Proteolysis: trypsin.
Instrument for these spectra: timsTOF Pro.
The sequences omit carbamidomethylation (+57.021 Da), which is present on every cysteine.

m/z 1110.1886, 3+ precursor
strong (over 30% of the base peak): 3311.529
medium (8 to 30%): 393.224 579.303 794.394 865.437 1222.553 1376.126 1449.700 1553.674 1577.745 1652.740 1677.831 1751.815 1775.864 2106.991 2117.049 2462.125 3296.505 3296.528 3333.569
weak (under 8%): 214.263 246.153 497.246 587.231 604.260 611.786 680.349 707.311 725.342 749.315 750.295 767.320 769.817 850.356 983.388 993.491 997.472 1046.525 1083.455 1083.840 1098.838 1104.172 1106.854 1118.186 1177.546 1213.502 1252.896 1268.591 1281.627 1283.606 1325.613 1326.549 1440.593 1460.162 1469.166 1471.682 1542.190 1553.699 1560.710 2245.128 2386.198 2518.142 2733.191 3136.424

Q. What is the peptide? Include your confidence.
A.
* TTGENTYTDTQNNLVVQNLDNQANTWFAR - 99%

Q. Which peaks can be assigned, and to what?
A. {"246.15": "y2", "393.22": "y3", "497.25": "y8^2", "579.30": "y4", "587.23": "b6-NH3", "604.26": "b6", "611.79": "y10^2", "680.35": "y5", "725.34": "y12^2", "749.32": "b7-H2O", "750.30": "b7-NH3", "767.32": "b7", "794.39": "y6", "850.36": "b8-H2O", "865.44": "y7", "983.39": "b9", "993.49": "y8", "1104.17": "parent-H2O^3", "1222.55": "y10", "1281.63": "y22^2", "1326.55": "b12", "1440.59": "b13", "1449.70": "y12", "1553.67": "b14", "1560.71": "y13-NH3", "1577.75": "y13", "1652.74": "b15", "1751.82": "b16", "1775.86": "y15", "2106.99": "b19", "2117.05": "y18", "2245.13": "y19", "2518.14": "b23-NH3", "2733.19": "b25-NH3", "3136.42": "b28-H2O"}

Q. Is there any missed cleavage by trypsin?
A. None.

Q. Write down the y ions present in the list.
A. y2, y3, y4, y5, y6, y7, y8, y10, y12, y13, y15, y18, y19 and y22.